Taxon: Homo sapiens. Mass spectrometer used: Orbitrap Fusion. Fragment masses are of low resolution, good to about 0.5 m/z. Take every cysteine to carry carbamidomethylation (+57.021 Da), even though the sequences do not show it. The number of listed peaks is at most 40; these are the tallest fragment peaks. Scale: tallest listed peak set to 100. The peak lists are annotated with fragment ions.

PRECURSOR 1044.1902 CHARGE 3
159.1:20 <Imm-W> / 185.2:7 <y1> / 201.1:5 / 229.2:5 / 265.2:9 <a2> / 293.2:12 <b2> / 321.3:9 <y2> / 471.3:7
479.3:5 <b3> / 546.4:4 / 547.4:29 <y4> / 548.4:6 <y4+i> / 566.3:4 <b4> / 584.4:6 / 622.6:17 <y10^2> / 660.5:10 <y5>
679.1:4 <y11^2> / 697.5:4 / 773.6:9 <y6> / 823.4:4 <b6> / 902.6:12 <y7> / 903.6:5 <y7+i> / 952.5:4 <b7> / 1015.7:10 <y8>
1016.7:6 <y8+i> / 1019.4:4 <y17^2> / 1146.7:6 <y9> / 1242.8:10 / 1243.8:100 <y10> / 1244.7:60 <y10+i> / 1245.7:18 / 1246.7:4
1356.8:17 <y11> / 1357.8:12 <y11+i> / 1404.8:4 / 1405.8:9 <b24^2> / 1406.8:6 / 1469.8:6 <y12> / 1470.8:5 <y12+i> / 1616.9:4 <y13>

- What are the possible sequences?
  YEWSQEEAAGFTDFLLPMLELIPEK[Label:13C(6)15N(2)]R[Label:13C(6)15N(4)], 99%

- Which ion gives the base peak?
  m/z 1243.8 represents y10, namely the last 10 residues (PMLELIPEKR), charge 1+.

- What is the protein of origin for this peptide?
  SRSF protein kinase 1 (SRPK1, Q96SB4), residues 616 to 641.

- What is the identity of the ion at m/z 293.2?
  Peak at m/z 293.2, assigned b2: the first 2 residues (YE), charge 1+.

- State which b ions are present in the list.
  b2, b3, b4, b6, b7 and b24.